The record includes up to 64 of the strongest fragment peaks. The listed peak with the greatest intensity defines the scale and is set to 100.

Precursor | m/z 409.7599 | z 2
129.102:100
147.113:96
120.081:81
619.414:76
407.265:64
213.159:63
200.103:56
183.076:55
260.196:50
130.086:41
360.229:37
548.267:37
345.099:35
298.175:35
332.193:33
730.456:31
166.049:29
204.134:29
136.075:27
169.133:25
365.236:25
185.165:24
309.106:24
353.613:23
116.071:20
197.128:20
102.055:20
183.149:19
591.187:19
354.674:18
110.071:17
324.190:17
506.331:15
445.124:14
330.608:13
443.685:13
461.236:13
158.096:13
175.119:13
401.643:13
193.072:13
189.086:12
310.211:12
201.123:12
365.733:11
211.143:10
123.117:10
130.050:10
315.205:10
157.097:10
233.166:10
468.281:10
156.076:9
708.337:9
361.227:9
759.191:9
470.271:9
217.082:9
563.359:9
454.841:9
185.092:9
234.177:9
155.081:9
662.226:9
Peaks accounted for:
120.081: Imm-F
129.102: y1-H2O
130.086: y1-NH3
147.113: y1
183.076: b2-NH3
200.103: b2
260.196: y2
310.211: y5²⁺
360.229: int LVF
365.733: y6-NH3²⁺
407.265: y3
506.331: y4
619.414: y5
730.456: y6-NH3
Candidate peptides:
  AQLVFLK (firm)
Mods: none | Monoisotopic mass: 817.5062 Da | Error: -1.1 ppm | Explained intensity: 46% | Backbone bonds with an ion: 5 of 6 | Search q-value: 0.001 | Protein's organism: Blautia producta | Neutral mass: 817.505 Da

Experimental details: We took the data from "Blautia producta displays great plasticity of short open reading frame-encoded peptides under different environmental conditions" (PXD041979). Material from Blautia producta ATCC 27340 = DSM 2950 was analysed. The peptides result from digestion with trypsin. Fragmentation method: HCD.